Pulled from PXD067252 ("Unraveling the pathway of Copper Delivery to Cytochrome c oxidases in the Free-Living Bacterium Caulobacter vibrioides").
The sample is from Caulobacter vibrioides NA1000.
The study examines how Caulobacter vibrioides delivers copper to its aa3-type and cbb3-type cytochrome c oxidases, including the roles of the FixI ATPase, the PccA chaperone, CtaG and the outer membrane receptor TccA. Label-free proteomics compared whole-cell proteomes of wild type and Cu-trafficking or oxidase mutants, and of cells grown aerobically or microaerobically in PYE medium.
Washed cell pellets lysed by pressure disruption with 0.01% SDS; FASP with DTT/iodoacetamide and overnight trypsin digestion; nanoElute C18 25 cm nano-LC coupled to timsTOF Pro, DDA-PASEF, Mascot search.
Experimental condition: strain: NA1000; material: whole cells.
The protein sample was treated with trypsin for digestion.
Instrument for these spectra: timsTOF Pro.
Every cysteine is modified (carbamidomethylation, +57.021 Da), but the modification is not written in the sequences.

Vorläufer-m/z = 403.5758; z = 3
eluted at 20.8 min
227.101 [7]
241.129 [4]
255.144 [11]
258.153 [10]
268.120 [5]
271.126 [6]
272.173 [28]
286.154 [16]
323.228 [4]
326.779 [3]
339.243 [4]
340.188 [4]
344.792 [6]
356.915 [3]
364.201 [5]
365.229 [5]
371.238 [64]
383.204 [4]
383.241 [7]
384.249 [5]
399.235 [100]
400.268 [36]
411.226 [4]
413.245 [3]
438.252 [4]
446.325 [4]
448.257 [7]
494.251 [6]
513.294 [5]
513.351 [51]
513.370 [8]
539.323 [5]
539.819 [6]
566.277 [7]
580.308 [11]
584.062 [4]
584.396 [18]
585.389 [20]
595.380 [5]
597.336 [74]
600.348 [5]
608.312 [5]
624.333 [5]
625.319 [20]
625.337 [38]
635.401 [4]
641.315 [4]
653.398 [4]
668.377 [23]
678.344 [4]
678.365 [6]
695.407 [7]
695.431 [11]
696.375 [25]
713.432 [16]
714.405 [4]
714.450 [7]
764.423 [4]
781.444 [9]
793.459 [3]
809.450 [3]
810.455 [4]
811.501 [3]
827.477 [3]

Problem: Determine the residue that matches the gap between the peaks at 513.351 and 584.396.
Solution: The residue mass of alanine (A) is 71.037, which matches the gap of 71.045.

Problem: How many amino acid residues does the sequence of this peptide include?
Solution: It has 10 residues.

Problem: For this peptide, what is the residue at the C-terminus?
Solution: R, arginine.

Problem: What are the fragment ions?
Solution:
ion	m/z
y2	272.173
y3	400.268
y4	513.351
y5	584.396
y6	713.432
b2	286.154
b3	399.235
b5	625.337
b6	696.375
b7	809.450
y2-NH3	255.144
y3-NH3	383.241
y6-H2O	695.431
y7-NH3	793.459
b5-NH3	608.312
b6-H2O	678.365
a2	258.153
a3	371.238
a5	597.336
a6	668.377
int. PE	227.101
int. LKP	339.243
int. ELP	340.188
int. LPEA	411.226
int. PEALK	539.323

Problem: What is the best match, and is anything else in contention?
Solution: RELPEALKPR (almost certain)

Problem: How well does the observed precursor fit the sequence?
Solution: Since the calculated m/z is 403.5752, the error works out to +1.5 ppm.

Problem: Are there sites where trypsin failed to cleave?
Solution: The number of missed sites is 1: after R1.

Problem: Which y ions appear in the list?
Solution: y2, y3, y4, y5 and y6.

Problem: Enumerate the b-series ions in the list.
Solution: b2, b3, b5, b6 and b7.